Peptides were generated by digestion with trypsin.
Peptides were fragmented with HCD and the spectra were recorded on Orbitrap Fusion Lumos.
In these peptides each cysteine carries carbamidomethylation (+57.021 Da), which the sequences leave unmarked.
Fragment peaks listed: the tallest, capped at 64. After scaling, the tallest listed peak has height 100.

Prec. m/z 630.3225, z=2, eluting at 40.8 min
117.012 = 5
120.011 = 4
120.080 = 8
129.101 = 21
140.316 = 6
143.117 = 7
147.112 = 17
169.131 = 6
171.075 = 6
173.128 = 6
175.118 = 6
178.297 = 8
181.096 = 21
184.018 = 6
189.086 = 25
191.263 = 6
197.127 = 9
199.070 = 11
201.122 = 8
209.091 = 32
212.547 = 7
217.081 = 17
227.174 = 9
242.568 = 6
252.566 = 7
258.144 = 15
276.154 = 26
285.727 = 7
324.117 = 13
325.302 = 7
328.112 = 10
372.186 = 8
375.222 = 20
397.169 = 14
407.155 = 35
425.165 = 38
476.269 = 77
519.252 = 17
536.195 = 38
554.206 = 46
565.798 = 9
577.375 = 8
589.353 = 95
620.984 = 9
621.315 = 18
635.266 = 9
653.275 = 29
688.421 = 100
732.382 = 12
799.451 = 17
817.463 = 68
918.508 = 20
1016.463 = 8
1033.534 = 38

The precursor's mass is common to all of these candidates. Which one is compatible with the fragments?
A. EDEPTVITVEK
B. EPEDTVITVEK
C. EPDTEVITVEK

C, sequence EPDTEVITVEK. b and y ions that find a matching peak: 7 for A, 8 for B and 10 for C.

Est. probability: 0.99
Interpreted peaks: 147.112 y1 +K; 276.154 y2 +E; 375.222 y3 +V; 476.269 y4 +T; 589.353 y5 +I; 688.421 y6 +V; 817.463 y7 +E; 918.508 y8 +T; 1033.534 y9 +D; 565.798 y10++ +P; 129.101 y1-H2O; 258.144 y2-H2O; 799.451 y7-H2O; 209.091 b2-H2O; 324.117 b3-H2O; 425.165 b4-H2O; 554.206 b5-H2O; 653.275 b6-H2O; 621.315 prec-H2O++; 173.128 internal-TV-CO; 189.086 internal-DT-CO; 199.070 internal-DT-H2O; 201.122 internal-TV; 217.081 internal-DT